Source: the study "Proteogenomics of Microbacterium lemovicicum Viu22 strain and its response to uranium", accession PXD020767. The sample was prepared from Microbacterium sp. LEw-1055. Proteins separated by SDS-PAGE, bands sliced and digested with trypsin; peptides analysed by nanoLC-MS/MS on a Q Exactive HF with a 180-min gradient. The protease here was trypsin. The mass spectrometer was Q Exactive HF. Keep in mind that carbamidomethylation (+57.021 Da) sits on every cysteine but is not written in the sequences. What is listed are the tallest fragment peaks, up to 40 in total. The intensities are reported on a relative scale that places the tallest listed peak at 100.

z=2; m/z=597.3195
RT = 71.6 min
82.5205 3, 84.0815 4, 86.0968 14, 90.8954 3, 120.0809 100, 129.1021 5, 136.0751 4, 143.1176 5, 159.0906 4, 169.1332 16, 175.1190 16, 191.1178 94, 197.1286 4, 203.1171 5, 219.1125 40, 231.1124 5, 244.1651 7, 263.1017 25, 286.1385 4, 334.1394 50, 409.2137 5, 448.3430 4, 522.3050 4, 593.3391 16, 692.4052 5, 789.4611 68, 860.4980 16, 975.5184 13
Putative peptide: AFDAPVALAYR (confidence 99%)
PTMs: none
Theoretical neutral mass: 1192.6241 Da
Matched intensity: 90%
Backbone bonds with an ion: 7 of 10
Order taken from the database: A1-F2, L8-Y10
Ions assigned:
82.5205 3 = n/a, 84.0815 4 = n/a, 86.0968 14 = L/I immonium, 90.8954 3 = n/a, 120.0809 100 = F immonium, 129.1021 5 = n/a, 136.0751 4 = Y immonium, 143.1176 5 = n/a, 159.0906 4 = n/a, 169.1332 16 = internal-PV-CO, 175.1190 16 = y1, 191.1178 94 = a2, 197.1286 4 = internal-PV, 203.1171 5 = n/a, 219.1125 40 = b2, 231.1124 5 = n/a, 244.1651 7 = n/a, 263.1017 25 = internal-FD, 286.1385 4 = n/a, 334.1394 50 = b3, 409.2137 5 = n/a, 448.3430 4 = n/a, 522.3050 4 = y4, 593.3391 16 = y5, 692.4052 5 = y6, 789.4611 68 = y7, 860.4980 16 = y8, 975.5184 13 = y9